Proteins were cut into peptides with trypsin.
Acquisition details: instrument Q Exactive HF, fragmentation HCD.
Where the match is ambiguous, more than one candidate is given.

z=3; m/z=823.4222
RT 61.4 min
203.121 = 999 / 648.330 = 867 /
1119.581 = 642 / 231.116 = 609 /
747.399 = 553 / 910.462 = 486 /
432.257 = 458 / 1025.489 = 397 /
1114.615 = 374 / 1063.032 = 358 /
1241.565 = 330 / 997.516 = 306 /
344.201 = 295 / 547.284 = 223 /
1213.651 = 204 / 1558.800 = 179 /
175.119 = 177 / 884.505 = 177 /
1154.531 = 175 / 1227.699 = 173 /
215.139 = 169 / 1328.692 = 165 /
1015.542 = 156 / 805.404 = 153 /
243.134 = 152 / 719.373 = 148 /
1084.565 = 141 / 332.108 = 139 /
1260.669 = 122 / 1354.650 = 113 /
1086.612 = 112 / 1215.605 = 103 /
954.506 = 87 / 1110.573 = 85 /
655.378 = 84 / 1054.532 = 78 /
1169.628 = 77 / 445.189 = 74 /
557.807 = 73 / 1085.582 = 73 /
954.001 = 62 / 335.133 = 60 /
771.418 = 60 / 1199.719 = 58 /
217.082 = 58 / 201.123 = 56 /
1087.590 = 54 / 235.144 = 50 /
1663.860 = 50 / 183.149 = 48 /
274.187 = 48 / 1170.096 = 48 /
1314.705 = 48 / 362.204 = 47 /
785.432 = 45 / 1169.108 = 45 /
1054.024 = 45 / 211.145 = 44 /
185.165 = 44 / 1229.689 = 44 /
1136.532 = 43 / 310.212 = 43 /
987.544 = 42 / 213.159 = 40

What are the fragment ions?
[(175.119, "y1"), (274.187, "y2"), (432.257, "y4"), (547.284, "y5"), (648.330, "y6"), (747.399, "y7"), (910.462, "y8"), (1025.489, "y9"), (1154.531, "y10"), (1241.565, "y11"), (1354.650, "y12"), (1663.860, "y15"), (954.001, "y17^2+"), (997.516, "y18^2+"), (1063.032, "y19^2+"), (1119.581, "y20^2+"), (1169.108, "y21^2+"), (231.116, "b2"), (344.201, "b3"), (805.404, "b7"), (1015.542, "b9"), (1114.615, "b10"), (557.807, "b10^2+"), (1227.699, "b11"), (1558.800, "b14"), (1136.532, "y10-H2O"), (1110.573, "y20-H2O^2+"), (203.121, "a2"), (987.544, "a9"), (1086.612, "a10"), (183.149, "PI-CO internal"), (185.165, "VL-CO internal"), (201.123, "LS internal"), (211.145, "PI internal"), (213.159, "VL internal"), (217.082, "SE internal"), (310.212, "PIV internal"), (332.108, "SED internal"), (445.189, "LSED internal"), (954.506, "y17^2+ isotope")]

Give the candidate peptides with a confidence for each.
1. MVLMSSRPIVLSEDYVTDSAVR 0.99

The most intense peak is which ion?
m/z 203.121 is identified as a2, representing the first 2 residues (MV), charge 1+, minus CO.

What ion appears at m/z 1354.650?
At m/z 1354.650: y12, corresponding to the last 12 residues (LSEDYVTDSAVR), charge 1+.

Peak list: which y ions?
y1, y2, y4, y5, y6, y7, y8, y9, y10, y11, y12, y15, y17, y18, y19, y20 and y21.